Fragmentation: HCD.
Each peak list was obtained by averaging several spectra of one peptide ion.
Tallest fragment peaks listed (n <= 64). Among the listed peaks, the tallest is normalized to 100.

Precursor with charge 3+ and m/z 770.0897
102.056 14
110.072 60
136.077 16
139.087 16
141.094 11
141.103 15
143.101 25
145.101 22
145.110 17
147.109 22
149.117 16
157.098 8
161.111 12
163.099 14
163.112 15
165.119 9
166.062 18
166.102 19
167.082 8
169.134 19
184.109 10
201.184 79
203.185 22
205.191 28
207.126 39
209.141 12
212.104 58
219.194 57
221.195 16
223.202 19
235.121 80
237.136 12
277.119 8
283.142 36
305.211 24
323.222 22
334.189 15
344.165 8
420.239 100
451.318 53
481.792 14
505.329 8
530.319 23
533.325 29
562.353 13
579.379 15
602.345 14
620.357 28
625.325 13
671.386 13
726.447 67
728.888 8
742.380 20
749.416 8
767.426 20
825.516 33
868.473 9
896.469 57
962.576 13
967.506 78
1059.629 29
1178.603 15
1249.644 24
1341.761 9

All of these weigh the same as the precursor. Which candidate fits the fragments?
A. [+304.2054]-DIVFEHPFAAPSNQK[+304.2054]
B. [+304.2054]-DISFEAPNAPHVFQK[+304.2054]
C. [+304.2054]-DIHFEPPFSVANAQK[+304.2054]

Answer B: [+304.2054]-DISFEAPNAPHVFQK[+304.2054]. For the b and y ions, the match counts are 4 for A, 19 for B and 4 for C.

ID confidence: 0.99
Peak labels:
420.239 → b1
235.121 → internal PH
967.506 → b6
726.447 → y3
110.072 → imm(H)
212.104 → internal PN
896.469 → b5
451.318 → y1
207.126 → internal PH-CO
283.142 → internal APN
825.516 → y4
1059.629 → y6
533.325 → b2
620.357 → b3
1249.644 → b9
305.211 → whole tag
530.319 → y6²⁺
767.426 → b4
742.380 → b11²⁺
579.379 → y2
1178.603 → b8
334.189 → internal PHV
102.056 → imm(E)
602.345 → b3-H2O
481.792 → y5²⁺
671.386 → y9²⁺
962.576 → y5
562.353 → y2-NH3
237.136 → internal HV
209.141 → internal HV-CO
184.109 → internal PN-CO
1341.761 → y9
868.473 → a5
749.416 → b4-H2O
277.119 → internal FE
505.329 → a2